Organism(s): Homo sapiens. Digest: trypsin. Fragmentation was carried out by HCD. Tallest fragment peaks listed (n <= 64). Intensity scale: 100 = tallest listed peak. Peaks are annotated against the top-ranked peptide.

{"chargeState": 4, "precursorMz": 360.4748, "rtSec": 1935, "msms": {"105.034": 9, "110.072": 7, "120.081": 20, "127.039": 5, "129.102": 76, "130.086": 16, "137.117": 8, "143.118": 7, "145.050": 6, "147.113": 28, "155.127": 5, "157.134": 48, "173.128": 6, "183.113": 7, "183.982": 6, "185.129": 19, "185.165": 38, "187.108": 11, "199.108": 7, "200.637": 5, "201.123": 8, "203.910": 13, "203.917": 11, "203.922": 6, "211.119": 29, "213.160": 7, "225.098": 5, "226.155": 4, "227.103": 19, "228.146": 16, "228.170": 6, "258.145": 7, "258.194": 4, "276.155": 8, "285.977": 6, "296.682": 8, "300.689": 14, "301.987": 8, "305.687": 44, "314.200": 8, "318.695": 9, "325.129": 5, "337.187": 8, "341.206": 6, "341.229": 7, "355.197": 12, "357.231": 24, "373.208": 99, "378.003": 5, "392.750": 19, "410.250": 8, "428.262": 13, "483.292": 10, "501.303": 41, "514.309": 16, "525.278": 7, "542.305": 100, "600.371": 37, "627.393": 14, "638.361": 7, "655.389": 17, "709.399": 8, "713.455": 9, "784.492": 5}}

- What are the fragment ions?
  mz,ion
147.113,y1
276.155,y2
373.208,y3
187.108,y3^2
501.303,y4
600.371,y5
300.689,y5^2
713.455,y6
357.231,y6^2
784.492,y7
392.750,y7^2
228.146,b2
341.229,b3
428.262,b4
542.305,b5
655.389,b6
129.102,y1-H2O
130.086,y1-NH3
258.145,y2-H2O
355.197,y3-H2O
483.292,y4-H2O
211.119,b2-NH3
410.250,b4-H2O
525.278,b5-NH3
638.361,b6-NH3
709.399,b7-NH3
514.309,a5
627.393,a6
157.134,internal-LA-CO
173.128,internal-LS-CO
183.113,internal-LS-H2O
185.129,internal-LA
185.165,internal-LV-CO
199.108,internal-PE-CO
201.123,internal-LS
213.160,internal-LV
226.155,internal-KP
227.103,internal-PE
228.170,internal-VK

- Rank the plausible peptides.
  ARLSNLALVKPEK [high, 99%]